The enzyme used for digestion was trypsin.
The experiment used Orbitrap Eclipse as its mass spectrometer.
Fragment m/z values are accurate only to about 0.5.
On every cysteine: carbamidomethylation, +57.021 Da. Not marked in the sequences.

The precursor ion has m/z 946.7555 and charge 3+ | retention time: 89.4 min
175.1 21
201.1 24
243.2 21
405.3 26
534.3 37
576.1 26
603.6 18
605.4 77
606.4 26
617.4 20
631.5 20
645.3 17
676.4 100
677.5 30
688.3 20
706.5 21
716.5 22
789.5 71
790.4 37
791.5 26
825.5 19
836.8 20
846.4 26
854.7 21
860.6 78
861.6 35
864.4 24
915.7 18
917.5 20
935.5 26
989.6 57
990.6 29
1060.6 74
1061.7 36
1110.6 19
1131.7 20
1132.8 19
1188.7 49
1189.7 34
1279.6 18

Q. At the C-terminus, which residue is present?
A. Residue: arginine (R).

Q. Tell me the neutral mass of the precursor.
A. 2837.245 Da. Working: subtract the proton mass 1.00728 from the m/z, then multiply by 3.

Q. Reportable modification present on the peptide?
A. Yes. Modification list: oxidation on M6.

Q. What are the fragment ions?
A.
- y1 +R, 175.1
- y3 +TE, 405.3
- y4 +E, 534.3
- y5 +A, 605.4
- y6 +A, 676.4
- y7 +I, 789.5
- y8 +A, 860.6
- y9 +E, 989.6
- y10 +A, 1060.6
- y11 +A, 1131.7
- y12 +G, 1188.7
- b7, 706.5
- b9 +SA, 864.4
- b10 +A, 935.5
- b13 +QSE, 1279.6
- b17^2+, 854.7
- b6-H2O, 617.4
- b7-H2O, 688.3
- b9-H2O, 846.4
- b10-H2O, 917.5
- y5 13C, 606.4
- y6 13C, 677.5
- y7 13C, 790.4
- y8 13C, 861.6
- y9 13C, 990.6
- y10 13C, 1061.7
- y12 13C, 1189.7

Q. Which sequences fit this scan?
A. ESAEAM[Oxidation]ASAAQSELEEGAAEAIAAETER
Probability: 0.99

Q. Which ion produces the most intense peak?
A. Peak at m/z 676.4, assigned y6: the last 6 residues (AAETER), charge 1+.